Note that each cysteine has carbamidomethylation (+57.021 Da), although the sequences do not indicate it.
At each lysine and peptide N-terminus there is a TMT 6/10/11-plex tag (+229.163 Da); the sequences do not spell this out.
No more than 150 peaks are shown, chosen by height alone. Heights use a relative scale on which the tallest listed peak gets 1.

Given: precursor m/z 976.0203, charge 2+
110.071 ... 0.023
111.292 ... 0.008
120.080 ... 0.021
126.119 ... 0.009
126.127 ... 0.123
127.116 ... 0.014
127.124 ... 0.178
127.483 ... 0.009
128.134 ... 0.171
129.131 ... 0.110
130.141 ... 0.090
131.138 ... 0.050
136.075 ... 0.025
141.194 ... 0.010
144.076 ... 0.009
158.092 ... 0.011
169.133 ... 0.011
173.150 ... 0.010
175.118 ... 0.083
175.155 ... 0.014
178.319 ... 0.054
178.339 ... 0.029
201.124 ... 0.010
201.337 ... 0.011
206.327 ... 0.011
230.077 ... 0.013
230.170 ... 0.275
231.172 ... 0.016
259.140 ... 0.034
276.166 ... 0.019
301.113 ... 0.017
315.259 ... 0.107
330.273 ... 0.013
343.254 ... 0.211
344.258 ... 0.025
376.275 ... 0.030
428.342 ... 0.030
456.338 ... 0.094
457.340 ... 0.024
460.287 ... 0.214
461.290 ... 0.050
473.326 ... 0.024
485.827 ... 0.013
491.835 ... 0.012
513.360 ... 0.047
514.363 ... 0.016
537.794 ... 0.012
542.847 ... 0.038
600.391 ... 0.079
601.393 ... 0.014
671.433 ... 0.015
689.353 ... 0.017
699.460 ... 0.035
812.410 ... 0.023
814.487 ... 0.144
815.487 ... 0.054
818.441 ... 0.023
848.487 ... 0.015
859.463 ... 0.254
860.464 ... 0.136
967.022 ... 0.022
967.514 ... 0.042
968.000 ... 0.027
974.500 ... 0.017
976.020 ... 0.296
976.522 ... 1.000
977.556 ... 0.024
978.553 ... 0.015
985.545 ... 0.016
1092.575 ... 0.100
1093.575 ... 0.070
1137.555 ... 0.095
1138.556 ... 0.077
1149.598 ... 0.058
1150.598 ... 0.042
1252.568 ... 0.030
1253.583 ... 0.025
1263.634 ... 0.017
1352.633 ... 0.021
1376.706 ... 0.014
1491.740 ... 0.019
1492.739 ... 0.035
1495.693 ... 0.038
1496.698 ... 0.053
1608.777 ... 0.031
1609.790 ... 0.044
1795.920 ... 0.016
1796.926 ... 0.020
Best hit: LLGSVDYDGINDAITR
How sure: 0.99
Modified residues: only the fixed ones
Elemental formula: C82[13C]4H140N21[15N]O29
Calculated mass: 1950.0261 Da
Matched intensity: 69%
Bonds covered: 12 of 15
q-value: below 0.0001
Protein: Phosphatidylinositol 4-phosphate 3-kinase C2 domain-containing subunit beta (PIK3C2B, O00750)
Order not fixed by the main ion series: Y7-D8, N11-D12, A13-I14
Ions assigned: 976.020 [precursor++] | 230.170 [cleaved tag] | 859.463 [y8] | 460.287 [y4] | 343.254 [b1] | 127.124 [reporter] | 128.134 [reporter] | 814.487 [b6] | 860.464 [y8 13C] | 126.127 [reporter] | 129.131 [reporter] | 315.259 [a1] | 1092.575 [b8] | 1137.555 [y10] | 456.338 [b2] | 130.141 [reporter] | 175.118 [y1] | 600.391 [b4] | 1138.556 [y10 13C] | 1093.575 [b8 13C] | 1149.598 [b9] | 815.487 [b6 13C] | 1496.698 [y14 13C] | 131.138 [reporter] | 461.290 [y4 13C] | 513.360 [b3] | 1609.790 [y15 13C] | 1150.598 [b9 13C] | 967.514 [precursor-NH3++] | 1495.693 [y14] | 699.460 [b5] | 259.140 [y2-NH3] | 1608.777 [y15] | 428.342 [a2] | 1252.568 [y11] | 344.258 [b1 13C] | 136.075 [Y immonium] | 457.340 [b2 13C] | 967.022 [precursor-H2O++] | 276.166 [y2] | 1491.740 [b12] | 689.353 [y6] | 301.113 [internal NDA] | 231.172 [cleaved tag 13C] | 514.363 [b3 13C] | 601.393 [b4 13C] | 230.077 [internal ND] | 158.092 [y1-NH3] | 126.119 [reporter]

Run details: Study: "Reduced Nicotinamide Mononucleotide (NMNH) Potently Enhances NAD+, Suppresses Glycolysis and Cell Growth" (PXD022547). Sample species: Homo sapiens. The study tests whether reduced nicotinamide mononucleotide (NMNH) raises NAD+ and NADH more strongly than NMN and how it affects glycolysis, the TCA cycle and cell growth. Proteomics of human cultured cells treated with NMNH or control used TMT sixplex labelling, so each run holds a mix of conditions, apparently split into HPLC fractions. Recorded for this sample: material: cultured cells. The proteins had been digested by trypsin. Recorded with HCD fragmentation (instrument: Orbitrap Fusion Lumos).